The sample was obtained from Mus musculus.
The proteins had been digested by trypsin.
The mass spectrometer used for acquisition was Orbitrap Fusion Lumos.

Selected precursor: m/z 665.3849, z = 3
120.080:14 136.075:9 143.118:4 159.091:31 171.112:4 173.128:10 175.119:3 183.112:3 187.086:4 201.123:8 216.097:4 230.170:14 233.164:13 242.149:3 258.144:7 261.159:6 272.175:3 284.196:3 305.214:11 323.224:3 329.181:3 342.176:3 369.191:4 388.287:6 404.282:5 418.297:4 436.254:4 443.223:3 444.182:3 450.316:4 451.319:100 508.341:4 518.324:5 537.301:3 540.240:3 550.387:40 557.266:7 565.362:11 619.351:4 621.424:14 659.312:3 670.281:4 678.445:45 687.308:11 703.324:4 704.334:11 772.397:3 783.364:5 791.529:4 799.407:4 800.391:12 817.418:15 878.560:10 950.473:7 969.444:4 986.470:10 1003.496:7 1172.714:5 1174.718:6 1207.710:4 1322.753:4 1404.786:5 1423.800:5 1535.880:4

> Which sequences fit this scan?
IFNTNNLWISLGAVK(tmtpro)
Estimated probability: 0.99
Alternative assignments: none found

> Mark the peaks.
120.080 = imm(F), 143.118 = internal-LG-CO, 159.091 = imm(W), 171.112 = internal-LG, 173.128 = internal-IS-CO, 183.112 = internal-IS-H2O, 201.123 = internal-IS, 216.097 = internal-NT, 233.164 = a2, 242.149 = internal-LGA, 258.144 = internal-SLG, 261.159 = b2, 305.214 = whole tag, 329.181 = internal-SLGA, 342.176 = internal-NNL, 443.223 = internal-TNNL, 444.182 = internal-NTNN, 451.319 = y1, 550.387 = y2, 621.424 = y3, 678.445 = y4, 687.308 = b6-NH3, 704.334 = b6, 791.529 = y5, 799.407 = b7-H2O, 800.391 = b7-NH3, 817.418 = b7, 878.560 = y6, 986.470 = b8-NH3, 1003.496 = b8

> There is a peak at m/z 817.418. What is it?
The m/z 817.418 peak is b7, meaning the first 7 residues (IFNTNNL), charge 1+.

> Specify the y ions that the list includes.
y1, y2, y3, y4, y5 and y6.

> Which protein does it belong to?
UTP--glucose-1-phosphate uridylyltransferase (Ugp2, Q91ZJ5), residues 326 to 340.

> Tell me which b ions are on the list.
b2, b6, b7 and b8.